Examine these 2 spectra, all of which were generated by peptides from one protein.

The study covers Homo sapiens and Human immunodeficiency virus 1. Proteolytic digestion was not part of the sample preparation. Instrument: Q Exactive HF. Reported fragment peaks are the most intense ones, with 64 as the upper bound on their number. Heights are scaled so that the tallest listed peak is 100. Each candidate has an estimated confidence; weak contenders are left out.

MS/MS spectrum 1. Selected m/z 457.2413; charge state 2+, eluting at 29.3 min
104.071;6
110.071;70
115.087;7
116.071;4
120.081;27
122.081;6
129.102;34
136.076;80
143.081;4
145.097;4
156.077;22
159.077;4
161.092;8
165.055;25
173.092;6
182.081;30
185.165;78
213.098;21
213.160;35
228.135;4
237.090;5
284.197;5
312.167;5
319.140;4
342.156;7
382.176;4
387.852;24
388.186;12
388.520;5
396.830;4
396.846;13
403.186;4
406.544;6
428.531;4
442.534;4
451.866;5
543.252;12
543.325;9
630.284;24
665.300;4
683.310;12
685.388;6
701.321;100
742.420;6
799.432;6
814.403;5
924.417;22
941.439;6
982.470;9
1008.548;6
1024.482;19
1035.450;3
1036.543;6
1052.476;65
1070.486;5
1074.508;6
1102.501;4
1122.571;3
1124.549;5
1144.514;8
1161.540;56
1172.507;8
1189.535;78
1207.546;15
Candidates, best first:
- VIASGSSVGH (prob. 0.99)
Assignments: 156.077 y1, 213.098 y2, 312.167 y3, 543.252 y6, 630.284 y7, 701.321 y8, 814.403 y9, 213.160 b2, 284.197 b3, 683.310 y8-H2O, 342.156 y8-H2O++, 185.165 a2, 110.071 H immonium

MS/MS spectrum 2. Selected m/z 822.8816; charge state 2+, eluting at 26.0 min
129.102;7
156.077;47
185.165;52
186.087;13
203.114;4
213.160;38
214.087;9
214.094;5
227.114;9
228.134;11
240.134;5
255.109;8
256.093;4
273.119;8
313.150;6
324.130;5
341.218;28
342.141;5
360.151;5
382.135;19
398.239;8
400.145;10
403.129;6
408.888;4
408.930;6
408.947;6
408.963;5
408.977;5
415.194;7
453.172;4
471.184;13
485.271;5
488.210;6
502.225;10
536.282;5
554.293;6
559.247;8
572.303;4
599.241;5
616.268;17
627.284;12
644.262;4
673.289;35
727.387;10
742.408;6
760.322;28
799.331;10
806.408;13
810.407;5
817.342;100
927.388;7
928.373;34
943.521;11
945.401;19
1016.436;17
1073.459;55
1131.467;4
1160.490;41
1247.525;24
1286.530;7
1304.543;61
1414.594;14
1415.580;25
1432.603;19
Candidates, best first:
- IVQGSSGAQGSGGGSTSAH (prob. 0.99)
Assignments: 156.077 y1, 227.114 y2, 415.194 y4, 502.225 y5, 559.247 y6, 616.268 y7, 673.289 y8, 760.322 y9, 817.342 y10, 945.401 y11, 1016.436 y12, 1073.459 y13, 1160.490 y14, 1247.525 y15, 1304.543 y16, 1432.603 y17, 213.160 b2, 341.218 b3, 398.239 b4, 485.271 b5, 572.303 b6, 799.331 y10-H2O, 927.388 y11-H2O, 928.373 y11-NH3, 1286.530 y16-H2O, 644.262 y16-NH3++, 1414.594 y17-H2O, 1415.580 y17-NH3, 554.293 b6-H2O, 810.407 b9-H2O, 185.165 a2, 186.087 int. QG, 228.134 int. VQ, 255.109 int. QGS-H2O, 273.119 int. QGS, 360.151 int. QGSS

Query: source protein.
Histone-arginine methyltransferase CARM1 (CARM1, Q86X55, Homo sapiens).

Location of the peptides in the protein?
VIASGSSVGH (523-532), IVQGSSGAQGSGGGSTSAH (559-577).

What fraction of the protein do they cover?
5%, that is 29 of 608 residues.